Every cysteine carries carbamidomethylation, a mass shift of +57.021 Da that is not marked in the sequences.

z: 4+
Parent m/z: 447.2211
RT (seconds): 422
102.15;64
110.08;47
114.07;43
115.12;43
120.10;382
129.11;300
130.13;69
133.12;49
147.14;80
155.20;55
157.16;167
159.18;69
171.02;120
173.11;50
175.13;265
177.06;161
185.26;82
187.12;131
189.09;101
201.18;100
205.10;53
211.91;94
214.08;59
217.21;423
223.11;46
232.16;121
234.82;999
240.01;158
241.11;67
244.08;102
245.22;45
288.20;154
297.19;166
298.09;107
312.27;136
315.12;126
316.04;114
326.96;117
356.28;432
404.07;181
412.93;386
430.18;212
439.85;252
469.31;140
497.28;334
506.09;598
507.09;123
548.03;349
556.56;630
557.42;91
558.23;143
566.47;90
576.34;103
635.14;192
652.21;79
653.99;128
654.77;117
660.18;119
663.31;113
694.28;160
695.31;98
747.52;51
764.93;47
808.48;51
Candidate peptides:
#1 EQGFGGVTDAIGADHRR - very high
Mods: none
Chemical formula: C74H116N26O26
Calculated mass: 1784.8554 Da
Mass error: -0.1 ppm
Bonds covered: 10 of 16
Assignments:
a(1) 102.15
imm(H) 110.08
imm(F) 120.10
y(1) 175.13
y(3)^2 234.82
b(2)-H2O 240.01
b(3)-H2O 297.19
b(3) 315.12
y(6)^2 356.28
y(7)^2 412.93
y(9)^2 506.09
y(10)^2 556.56
b(6) 576.34
b(14)^2 660.18
y(13)^2 663.31
y(6)-NH3 694.28
y(15)^2 764.93

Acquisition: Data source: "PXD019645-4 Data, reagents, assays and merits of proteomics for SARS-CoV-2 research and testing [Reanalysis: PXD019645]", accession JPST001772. Enzymatic digestion was performed using trypsin. Recorded on Orbitrap Fusion Lumos. Fragment tolerance: 0.5 m/z.